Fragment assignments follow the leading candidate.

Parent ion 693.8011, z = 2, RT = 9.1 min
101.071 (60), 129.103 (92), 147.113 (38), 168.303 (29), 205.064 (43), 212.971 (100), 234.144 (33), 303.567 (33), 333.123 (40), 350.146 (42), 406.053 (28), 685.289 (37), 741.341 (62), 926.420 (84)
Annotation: 147.113 (y1) | 234.144 (y2) | 741.341 (y6) | 926.420 (y8) | 205.064 (b2) | 333.123 (b3) | 129.103 (y1-18) | 685.289 (precursor-17^2+) | 101.071 (immonium Q)
Best hit: M(+15.99)GQQGQTQDYSK
How sure: confident
Modifications: oxidation on M1 | Chemical formula: C55H87N17O23S | Calculated mass: 1385.5881 Da | Precursor error: -0.4 ppm | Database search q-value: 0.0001 | Precursor neutral mass: 1385.588 Da | Order not fixed by the main ion series: M1-G2, G5-Q6, T7-Y10

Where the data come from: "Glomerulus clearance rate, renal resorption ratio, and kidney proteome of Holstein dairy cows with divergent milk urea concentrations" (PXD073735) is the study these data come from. Sample: Bos taurus. Recorded for this sample: strain: German Holstein; material: kidney cortex and medulla; medium: total mixed ration, 15% crude protein. Proteolytic enzyme: trypsin. The instrument used was Q Exactive HF.